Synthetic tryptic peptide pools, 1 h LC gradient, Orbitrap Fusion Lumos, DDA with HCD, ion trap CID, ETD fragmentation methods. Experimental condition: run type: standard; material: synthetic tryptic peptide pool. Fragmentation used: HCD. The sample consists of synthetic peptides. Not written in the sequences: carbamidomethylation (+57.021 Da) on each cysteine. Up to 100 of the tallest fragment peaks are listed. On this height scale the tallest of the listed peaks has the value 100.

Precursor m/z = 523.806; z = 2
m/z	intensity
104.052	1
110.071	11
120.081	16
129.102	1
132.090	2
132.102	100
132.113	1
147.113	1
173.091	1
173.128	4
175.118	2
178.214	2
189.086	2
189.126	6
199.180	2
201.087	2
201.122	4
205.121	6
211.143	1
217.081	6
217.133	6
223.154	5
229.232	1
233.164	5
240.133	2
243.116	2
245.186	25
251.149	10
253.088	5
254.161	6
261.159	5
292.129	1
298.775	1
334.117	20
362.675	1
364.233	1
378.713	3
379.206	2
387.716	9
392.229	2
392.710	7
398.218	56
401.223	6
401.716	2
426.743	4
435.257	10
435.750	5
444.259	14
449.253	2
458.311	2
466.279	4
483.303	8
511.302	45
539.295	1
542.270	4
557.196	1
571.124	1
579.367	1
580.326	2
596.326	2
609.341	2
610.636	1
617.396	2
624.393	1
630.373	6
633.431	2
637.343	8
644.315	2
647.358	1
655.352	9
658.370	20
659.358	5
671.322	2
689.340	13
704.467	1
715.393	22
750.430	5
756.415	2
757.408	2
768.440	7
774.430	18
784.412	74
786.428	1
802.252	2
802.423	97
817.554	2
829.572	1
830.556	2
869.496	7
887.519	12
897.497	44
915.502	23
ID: FLHIFGSLL, probability 99%
PTMs: none
Theoretical neutral mass: 1045.5961 Da
Matched intensity: 73%
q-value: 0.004
Termini: one end was not made by the enzyme
Residues the ladder does not order: F1-L2
Labelled peaks:
110.07 → H immonium
120.08 → F immonium
132.10 → y1
173.13 → int. SL-CO
201.12 → int. SL
223.15 → int. LH-CO
233.16 → a2
245.19 → y2
251.15 → int. LH
261.16 → b2
292.13 → int. FGS
364.23 → int. LHI
392.71 → b7-H2O++
398.22 → b3
401.72 → b7++
449.25 → b8-H2O++
483.30 → a4
511.30 → b4
630.37 → a5
658.37 → b5
715.39 → b6
768.44 → y7-H2O
774.43 → a7
784.41 → b7-H2O
802.42 → b7
887.52 → a8
897.50 → b8-H2O
915.50 → b8